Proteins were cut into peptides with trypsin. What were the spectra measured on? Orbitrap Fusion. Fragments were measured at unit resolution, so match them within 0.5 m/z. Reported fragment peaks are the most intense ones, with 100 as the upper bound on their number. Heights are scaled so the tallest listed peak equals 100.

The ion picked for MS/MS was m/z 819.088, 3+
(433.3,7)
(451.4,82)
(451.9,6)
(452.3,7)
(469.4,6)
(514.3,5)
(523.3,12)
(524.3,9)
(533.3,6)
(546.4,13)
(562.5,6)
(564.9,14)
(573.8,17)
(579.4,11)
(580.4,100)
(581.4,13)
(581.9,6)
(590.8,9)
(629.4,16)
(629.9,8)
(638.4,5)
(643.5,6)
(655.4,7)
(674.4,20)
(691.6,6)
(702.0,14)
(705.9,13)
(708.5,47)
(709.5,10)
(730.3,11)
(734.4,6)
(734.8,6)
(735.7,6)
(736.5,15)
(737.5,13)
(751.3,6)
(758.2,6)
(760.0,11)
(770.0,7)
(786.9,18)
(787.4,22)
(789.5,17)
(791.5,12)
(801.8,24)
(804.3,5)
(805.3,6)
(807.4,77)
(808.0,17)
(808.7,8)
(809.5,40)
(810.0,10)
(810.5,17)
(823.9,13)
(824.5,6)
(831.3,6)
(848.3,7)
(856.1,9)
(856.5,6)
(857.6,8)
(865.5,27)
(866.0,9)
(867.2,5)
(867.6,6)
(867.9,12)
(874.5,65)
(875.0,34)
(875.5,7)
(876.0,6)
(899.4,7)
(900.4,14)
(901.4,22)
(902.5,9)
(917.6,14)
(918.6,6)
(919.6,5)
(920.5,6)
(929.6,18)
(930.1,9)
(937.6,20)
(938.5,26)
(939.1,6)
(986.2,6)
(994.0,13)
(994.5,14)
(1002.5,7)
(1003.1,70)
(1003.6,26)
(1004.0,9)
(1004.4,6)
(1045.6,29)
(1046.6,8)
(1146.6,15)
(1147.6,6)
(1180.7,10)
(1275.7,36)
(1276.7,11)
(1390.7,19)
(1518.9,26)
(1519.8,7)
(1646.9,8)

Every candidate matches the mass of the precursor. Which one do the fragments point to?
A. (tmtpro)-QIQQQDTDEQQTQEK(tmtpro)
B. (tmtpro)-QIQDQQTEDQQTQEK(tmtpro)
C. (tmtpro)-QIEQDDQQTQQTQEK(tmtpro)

B, which is (tmtpro)-QIQDQQTEDQQTQEK(tmtpro).

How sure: confident
Interpreted peaks: 433.3: b1 | 451.4: y1 | 469.4: y5^2 | 533.3: y6^2 | 546.4: b2 | 564.9: b7-18^2 | 573.8: b7^2 | 580.4: y2 | 581.4: y2 13C | 581.9: y7-18^2 | 590.8: y7^2 | 629.4: b8-18^2 | 638.4: b8^2 | 655.4: y8^2 | 674.4: b3 | 705.9: y9^2 | 708.5: y3 | 709.5: y3 13C | 760.0: b10^2 | 770.0: y10^2 | 789.5: b4 | 791.5: y4-18 | 809.5: y4 | 823.9: b11^2 | 865.5: b12-18^2 | 874.5: b12^2 | 900.4: b5-17 | 917.6: b5 | 918.6: b5 13C | 920.5: y5-17 | 929.6: b13-18^2 | 937.6: y5 | 938.5: b13^2 | 1003.1: b14^2 | 1045.6: b6 | 1046.6: b6 13C | 1146.6: b7 | 1147.6: b7 13C | 1180.7: y7 | 1275.7: b8 | 1276.7: b8 13C | 1390.7: b9 | 1518.9: b10 | 1519.8: b10 13C | 1646.9: b11